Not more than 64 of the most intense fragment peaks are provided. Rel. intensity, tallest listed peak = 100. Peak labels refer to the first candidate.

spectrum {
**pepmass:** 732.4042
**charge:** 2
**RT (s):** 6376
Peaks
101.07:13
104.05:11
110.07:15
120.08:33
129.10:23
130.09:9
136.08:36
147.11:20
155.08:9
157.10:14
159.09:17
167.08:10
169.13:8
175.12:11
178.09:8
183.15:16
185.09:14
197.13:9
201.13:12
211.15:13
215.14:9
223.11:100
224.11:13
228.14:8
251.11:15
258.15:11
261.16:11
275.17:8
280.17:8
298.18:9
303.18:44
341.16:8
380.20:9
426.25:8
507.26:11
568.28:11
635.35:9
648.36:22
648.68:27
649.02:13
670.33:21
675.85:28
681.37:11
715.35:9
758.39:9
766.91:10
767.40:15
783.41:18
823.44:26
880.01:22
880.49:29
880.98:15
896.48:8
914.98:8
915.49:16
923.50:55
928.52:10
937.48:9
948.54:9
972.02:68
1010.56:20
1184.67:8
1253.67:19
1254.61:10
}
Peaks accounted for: y1 147.11, y2 275.17, y4 507.26, y5 670.33, y6 783.41, y7 896.48, y11^2 675.85, b2 211.15, b5 568.28, b6 681.37, y1-H2O 129.10, y1-NH3 130.09, y2-NH3 258.15, a2 183.15, int PGW 341.16, imm Q 101.07, imm M 104.05, imm Y 136.08, imm W 159.09
Possible sequences:
1. LPGWNLIYTMQK	90%
Molecular formula: C69H106N16O17S; Theoretical neutral mass: 1462.7643 Da; Error: +20.2 ppm; Intensity explained: 26%; Cleavages seen: 8 of 11; From protein: ATP-dependent RNA helicase A (DHX9, Q08211); Residues: 657-668; Protein's organism: Homo sapiens; Specificity: one end was not made by the enzyme; Order taken from the database: G3-N5, T9-M10

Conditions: Organism(s): Homo sapiens. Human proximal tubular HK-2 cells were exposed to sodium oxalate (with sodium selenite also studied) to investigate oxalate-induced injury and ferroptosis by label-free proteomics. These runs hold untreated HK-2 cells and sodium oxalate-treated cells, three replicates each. Sample details: strain: HK-2; material: cells; treatment: sodium oxalate. Proteins were subjected to digestion with trypsin. Recorded with HCD fragmentation (instrument: Q Exactive).